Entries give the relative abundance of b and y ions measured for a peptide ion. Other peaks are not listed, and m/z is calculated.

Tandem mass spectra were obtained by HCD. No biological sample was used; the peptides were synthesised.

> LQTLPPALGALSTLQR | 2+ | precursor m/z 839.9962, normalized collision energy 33
(175.1190, 3) <y1>;
(242.1499, 26) <b2>;
(303.1775, 1) <y2>;
(343.1976, 29) <b3>;
(416.2616, 1) <y3>;
(456.2816, 2) <b4>;
(517.3093, 1) <y4>;
(553.3344, 1) <b5>;
(563.8326, 6) <y11(2+)>;
(604.3413, 3) <y5>;
(612.3589, 95) <y12(2+)>;
(668.9010, 1) <y13(2+)>;
(717.4254, 2) <y6>;
(721.4243, 1) <b7>;
(788.4625, 2) <y7>;
(834.5084, 1) <b8>;
(845.4839, 12) <y8>;
(958.5680, 5) <y9>;
(1029.6051, 3) <y10>;
(1126.6578, 16) <y11>;
(1223.7107, 100) <y12>;
(1336.7947, 4) <y13>;
(1437.8424, 9) <y14>

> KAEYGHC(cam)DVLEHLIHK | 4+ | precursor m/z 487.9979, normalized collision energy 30
(147.1128, 85) <y1>;
(284.1717, 30) <y2>;
(324.2030, 27) <y5(2+)>;
(343.6665, 28) <b6(2+)>;
(397.2558, 35) <y3>;
(445.2664, 12) <y7(2+)>;
(467.5750, 8) <y11(3+)>;
(480.5506, 16) <b12(3+)>;
(481.1953, 45) <b8(2+)>;
(494.8005, 12) <y8(2+)>;
(510.3398, 40) <y4>;
(530.7295, 27) <b9(2+)>;
(540.9366, 27) <y13(3+)>;
(549.2667, 23) <b5>;
(552.3140, 14) <y9(2+)>;
(583.9507, 16) <y14(3+)>;
(587.2715, 16) <b10(2+)>;
(601.6263, 85) <b15(3+)>;
(607.6298, 100) <y15(3+)>;
(632.3293, 64) <y10(2+)>;
(647.3987, 20) <y5>;
(651.7928, 23) <b11(2+)>;
(720.3223, 26) <b12(2+)>;
(729.3695, 15) <y12(2+)>;
(776.4413, 16) <y6>;
(776.8643, 14) <b13(2+)>;
(833.4063, 13) <b14(2+)>;
(889.5254, 17) <y7>

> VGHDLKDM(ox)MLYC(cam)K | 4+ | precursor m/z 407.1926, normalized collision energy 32
(147.1128, 40) <y1>;
(157.0972, 4) <b2>;
(294.1561, 21) <b3>;
(304.8130, 4) <b8(3+)>;
(307.1435, 99) <y2>;
(357.6693, 3) <y5(2+)>;
(383.1981, 10) <b7(2+)>;
(409.1830, 25) <b4>;
(456.7158, 25) <b8(2+)>;
(470.2068, 100) <y3>;
(509.5648, 9) <y12(3+)>;
(522.2671, 10) <b5>;
(552.7480, 4) <y8(2+)>;
(583.2908, 31) <y4>;
(650.3621, 3) <b6>;
(666.8035, 5) <y10(2+)>;
(714.3314, 12) <y5>

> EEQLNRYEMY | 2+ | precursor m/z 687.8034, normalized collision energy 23
(182.0812, 57) <y1>;
(259.0925, 13) <b2>;
(313.1216, 77) <y2>;
(385.6932, 1) <b6(2+)>;
(387.1510, 15) <b3>;
(442.1642, 4) <y3>;
(467.2249, 3) <b7(2+)>;
(500.2351, 6) <b4>;
(531.7462, 41) <b8(2+)>;
(558.7607, 10) <y8(2+)>;
(597.2664, 25) <b9(2+)>;
(605.2276, 6) <y4>;
(614.2780, 2) <b5>;
(623.2820, 2) <y9(2+)>;
(761.3287, 14) <y5>;
(770.3792, 14) <b6>;
(875.3716, 46) <y6>;
(933.4424, 19) <b7>;
(988.4557, 32) <y7>;
(1062.4851, 100) <b8>;
(1116.5143, 23) <y8>;
(1193.5255, 34) <b9>;
(1245.5569, 1) <y9>

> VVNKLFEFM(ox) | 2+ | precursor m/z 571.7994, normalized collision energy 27
(166.0532, 73) <y1>;
(199.1441, 32) <b2>;
(313.1216, 46) <y2>;
(313.1870, 6) <b3>;
(415.7422, 1) <b7(2+)>;
(441.2820, 6) <b4>;
(442.1642, 7) <y3>;
(489.2764, 2) <b8(2+)>;
(522.2651, 4) <y8(2+)>;
(554.3661, 15) <b5>;
(589.2327, 10) <y4>;
(701.4344, 16) <b6>;
(702.3167, 5) <y5>;
(830.4771, 25) <b7>;
(944.4546, 100) <y7>;
(977.5455, 21) <b8>;
(1043.5231, 18) <y8>

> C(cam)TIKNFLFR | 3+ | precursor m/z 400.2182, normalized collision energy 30
(175.1190, 35) <y1>;
(218.1394, 1) <y3(2+)>;
(262.0856, 11) <b2>;
(291.6736, 1) <y4(2+)>;
(322.1874, 100) <y2>;
(375.1697, 4) <b3>;
(412.7425, 9) <y6(2+)>;
(435.2714, 54) <y3>;
(469.2845, 8) <y7(2+)>;
(503.2646, 1) <b4>;
(582.3398, 33) <y4>;
(617.3076, 6) <b5>;
(696.3828, 37) <y5>;
(764.3760, 4) <b6>;
(824.4777, 13) <y6>

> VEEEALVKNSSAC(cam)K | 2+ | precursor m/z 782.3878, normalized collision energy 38
(147.1128, 22) <y1>;
(229.1183, 100) <b2>;
(307.1435, 55) <y2>;
(358.1609, 34) <b3>;
(378.1806, 17) <y3>;
(397.6949, 3) <y7(2+)>;
(465.2126, 20) <y4>;
(487.2035, 13) <b4>;
(503.7711, 3) <y9(2+)>;
(539.2897, 9) <y10(2+)>;
(552.2446, 31) <y5>;
(558.2406, 18) <b5>;
(603.8110, 5) <y11(2+)>;
(666.2875, 70) <y6>;
(668.3323, 5) <y12(2+)>;
(671.3246, 11) <b6>;
(732.8536, 5) <y13(2+)>;
(770.3931, 3) <b7>;
(794.3825, 83) <y7>;
(893.4509, 61) <y8>;
(1006.5350, 36) <y9>;
(1077.5721, 25) <y10>;
(1206.6147, 14) <y11>;
(1335.6573, 12) <y12>

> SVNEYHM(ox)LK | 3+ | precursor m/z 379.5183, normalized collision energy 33
(147.1128, 75) <y1>;
(187.1077, 44) <b2>;
(260.1969, 28) <y2>;
(272.6492, 22) <y4(2+)>;
(354.1809, 31) <y5(2+)>;
(407.2323, 95) <y3>;
(418.7022, 6) <y6(2+)>;
(475.7237, 12) <y7(2+)>;
(544.2912, 100) <y4>;
(707.3545, 63) <y5>;
(836.3971, 16) <y6>

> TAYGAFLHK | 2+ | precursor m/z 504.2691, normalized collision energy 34
(147.1128, 41) <y1>;
(173.0921, 88) <b2>;
(284.1717, 58) <y2>;
(397.2558, 13) <y3>;
(418.2267, 44) <y7(2+)>;
(453.7452, 10) <y8(2+)>;
(464.2140, 5) <b5>;
(544.3242, 11) <y4>;
(615.3613, 15) <y5>;
(672.3828, 94) <y6>;
(835.4461, 100) <y7>;
(906.4832, 10) <y8>

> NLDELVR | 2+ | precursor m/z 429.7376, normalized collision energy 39
(175.1190, 94) <y1>;
(228.1343, 9) <b2>;
(274.1874, 36) <y2>;
(343.1612, 1) <b3>;
(387.2714, 45) <y3>;
(516.3140, 75) <y4>;
(631.3409, 100) <y5>;
(744.4250, 8) <y6>

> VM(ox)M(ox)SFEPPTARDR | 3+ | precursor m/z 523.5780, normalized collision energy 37
(175.1190, 53) <y1>;
(247.1111, 17) <b2>;
(358.1959, 8) <y6(2+)>;
(406.7223, 100) <y7(2+)>;
(471.2436, 14) <y8(2+)>;
(544.7778, 17) <y9(2+)>;
(588.2938, 33) <y10(2+)>;
(661.8115, 18) <y11(2+)>;
(715.3846, 6) <y6>;
(812.4373, 16) <y7>

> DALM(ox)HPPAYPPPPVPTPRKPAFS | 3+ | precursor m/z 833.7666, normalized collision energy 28
(106.0499, 1) <y1>;
(187.0713, 1) <b2>;
(300.1554, 2) <b3>;
(401.7321, 1) <y7(2+)>;
(421.2082, 2) <y4>;
(425.1998, 6) <b8(2+)>;
(447.1908, 4) <b4>;
(500.7823, 26) <y9(2+)>;
(506.7315, 26) <b9(2+)>;
(555.2579, 59) <b10(2+)>;
(584.2497, 14) <b5>;
(598.8430, 3) <y11(2+)>;
(603.7842, 27) <b11(2+)>;
(647.3693, 40) <y12(2+)>;
(652.3106, 12) <b12(2+)>;
(681.3025, 4) <b6>;
(695.8957, 36) <y13(2+)>;
(700.8370, 4) <b13(2+)>;
(744.4221, 100) <y14(2+)>;
(750.3712, 2) <b14(2+)>;
(778.3552, 1) <b7>;
(802.4570, 5) <y7>;
(825.9537, 4) <y15(2+)>;
(849.3923, 13) <b8>;
(903.5047, 2) <y8>;
(909.9987, 2) <y17(2+)>;
(958.5251, 21) <y18(2+)>;
(1000.5574, 57) <y9>;
(1012.4557, 89) <b9>;
(1027.0546, 2) <y19(2+)>;
(1099.6259, 4) <y10>;
(1109.5084, 6) <b10>;
(1196.6786, 28) <y11>;
(1206.5612, 2) <b11>;
(1293.7313, 20) <y12>;
(1390.7842, 6) <y13>

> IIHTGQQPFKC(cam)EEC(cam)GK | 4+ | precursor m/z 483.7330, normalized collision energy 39
(147.1128, 50) <y1>;
(204.1343, 46) <y2>;
(227.1754, 5) <b2>;
(325.6847, 30) <b6(2+)>;
(364.1649, 67) <y3>;
(364.2343, 49) <b3>;
(385.5038, 7) <y9(3+)>;
(391.6440, 4) <y6(2+)>;
(455.6915, 27) <y7(2+)>;
(465.2820, 15) <b4>;
(493.2075, 29) <y4>;
(522.3035, 17) <b5>;
(529.2257, 24) <y8(2+)>;
(569.2522, 5) <y14(3+)>;
(577.7521, 44) <y9(2+)>;
(622.2501, 30) <y5>;
(650.3621, 33) <b6>;
(720.3586, 2) <b12(2+)>;
(734.3214, 3) <y12(2+)>;
(778.4206, 5) <b7>;
(782.2808, 100) <y6>;
(784.8452, 3) <y13(2+)>;
(910.3757, 55) <y7>;
(1057.4441, 26) <y8>;
(1154.4969, 7) <y9>

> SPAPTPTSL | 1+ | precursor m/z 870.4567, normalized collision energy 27
(256.1292, 13) <b3>;
(353.1819, 8) <b4>;
(417.2344, 100) <y4>;
(454.2296, 49) <b5>;
(615.3348, 95) <y6>;
(652.3301, 13) <b7>;
(686.3719, 28) <y7>